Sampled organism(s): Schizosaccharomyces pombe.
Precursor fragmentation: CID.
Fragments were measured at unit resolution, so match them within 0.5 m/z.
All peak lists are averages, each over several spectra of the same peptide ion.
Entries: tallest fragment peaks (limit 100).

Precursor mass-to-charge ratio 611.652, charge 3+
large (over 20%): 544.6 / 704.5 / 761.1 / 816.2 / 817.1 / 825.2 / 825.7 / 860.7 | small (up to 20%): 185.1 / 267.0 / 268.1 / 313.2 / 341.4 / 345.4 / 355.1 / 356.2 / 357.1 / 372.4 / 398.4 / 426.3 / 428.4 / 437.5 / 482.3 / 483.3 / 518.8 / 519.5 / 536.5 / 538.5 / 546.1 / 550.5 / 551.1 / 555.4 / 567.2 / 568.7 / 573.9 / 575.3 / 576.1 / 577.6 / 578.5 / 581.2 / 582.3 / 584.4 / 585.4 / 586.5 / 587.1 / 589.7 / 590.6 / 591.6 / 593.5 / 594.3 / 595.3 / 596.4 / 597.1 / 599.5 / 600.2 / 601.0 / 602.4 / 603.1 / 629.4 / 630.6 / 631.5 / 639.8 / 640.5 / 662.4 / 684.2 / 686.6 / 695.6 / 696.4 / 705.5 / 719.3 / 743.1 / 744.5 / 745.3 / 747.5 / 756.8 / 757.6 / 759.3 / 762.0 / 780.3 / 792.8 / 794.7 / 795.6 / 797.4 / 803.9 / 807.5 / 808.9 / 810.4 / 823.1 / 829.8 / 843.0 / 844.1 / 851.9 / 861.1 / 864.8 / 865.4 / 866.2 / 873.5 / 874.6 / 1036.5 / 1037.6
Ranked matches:
- LAQIEELYEDFHVVK (prob. 99%)
Elemental formula: C85H129N19O26 | Theoretical neutral mass: 1831.9356 Da | Bonds covered: 11 of 14
Interpreted peaks: [(482.3, "y(4)"), (629.4, "y(5)"), (744.5, "y(6)"), (873.5, "y(7)"), (1036.5, "y(8)"), (518.8, "y(8)++"), (575.3, "y(9)++"), (639.8, "y(10)++"), (704.5, "y(11)++"), (761.1, "y(12)++"), (825.2, "y(13)++"), (550.5, "y(13)+++"), (860.7, "y(14)++"), (185.1, "b(2)"), (313.2, "b(3)"), (874.6, "y(7) isotope"), (1037.6, "y(8) isotope")]